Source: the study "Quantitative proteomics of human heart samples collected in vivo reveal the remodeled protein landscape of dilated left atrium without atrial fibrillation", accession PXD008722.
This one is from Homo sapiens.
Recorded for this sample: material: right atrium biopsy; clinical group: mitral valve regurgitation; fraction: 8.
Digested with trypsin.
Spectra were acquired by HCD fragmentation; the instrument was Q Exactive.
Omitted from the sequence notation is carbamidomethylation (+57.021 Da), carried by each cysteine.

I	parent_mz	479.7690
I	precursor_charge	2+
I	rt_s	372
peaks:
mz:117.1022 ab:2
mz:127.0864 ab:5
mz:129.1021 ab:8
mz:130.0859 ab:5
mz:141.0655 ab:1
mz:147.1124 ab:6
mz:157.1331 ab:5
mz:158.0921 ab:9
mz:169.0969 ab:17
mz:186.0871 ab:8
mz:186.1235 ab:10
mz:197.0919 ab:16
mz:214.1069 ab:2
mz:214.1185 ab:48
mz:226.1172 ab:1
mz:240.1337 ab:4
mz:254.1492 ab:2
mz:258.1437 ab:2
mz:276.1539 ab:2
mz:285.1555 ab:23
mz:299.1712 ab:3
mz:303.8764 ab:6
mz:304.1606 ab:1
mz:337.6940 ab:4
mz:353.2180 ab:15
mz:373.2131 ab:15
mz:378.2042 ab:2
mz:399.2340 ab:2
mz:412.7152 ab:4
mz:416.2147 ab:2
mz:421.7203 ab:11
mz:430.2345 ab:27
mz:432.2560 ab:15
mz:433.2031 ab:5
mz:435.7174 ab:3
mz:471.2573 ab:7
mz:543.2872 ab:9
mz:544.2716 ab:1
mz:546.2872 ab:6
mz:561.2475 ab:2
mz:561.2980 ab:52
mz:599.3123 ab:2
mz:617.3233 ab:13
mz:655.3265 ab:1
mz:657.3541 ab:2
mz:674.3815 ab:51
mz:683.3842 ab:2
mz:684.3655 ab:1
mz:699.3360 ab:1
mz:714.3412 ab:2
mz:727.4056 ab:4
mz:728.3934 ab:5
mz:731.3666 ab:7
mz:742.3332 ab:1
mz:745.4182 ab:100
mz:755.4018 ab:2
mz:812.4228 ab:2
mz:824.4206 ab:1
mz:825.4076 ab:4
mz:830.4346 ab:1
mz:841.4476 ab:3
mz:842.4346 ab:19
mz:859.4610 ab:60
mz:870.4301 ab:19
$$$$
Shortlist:
1. VNAIEREK: 99%
Molecular formula: C40H71N13O14
Precursor mass error: -0.9 ppm
Share of listed intensity explained: 79%
Bond coverage: 7 of 7
From protein: Dystrophin (DMD, P11532)
Protein's organism: Homo sapiens
What each peak is: 745.42 = y6, 859.46 = y7, 561.30 = y4, 674.38 = y5, 214.12 = b2, 430.23 = y7 2+, 285.16 = b3, 842.43 = y7-NH3, 197.09 = b2-NH3, 373.21 = y6 2+, 432.26 = y3, 421.72 = y7-NH3 2+, 186.12 = a2, 158.09 = int. NA-CO, 543.29 = y4-H2O, 186.09 = int. NA, 129.10 = y1-H2O, 471.26 = parent-NH3 2+, 147.11 = y1, 728.39 = y6-NH3, 130.09 = y1-NH3, 337.69 = y5 2+, 727.41 = y6-H2O, 299.17 = int. NAI, 841.45 = y7-H2O, 258.14 = y2-H2O, 683.38 = b6, 812.42 = b7, 276.15 = y2, 657.35 = y5-NH3, 399.23 = int. IER, 544.27 = y4-NH3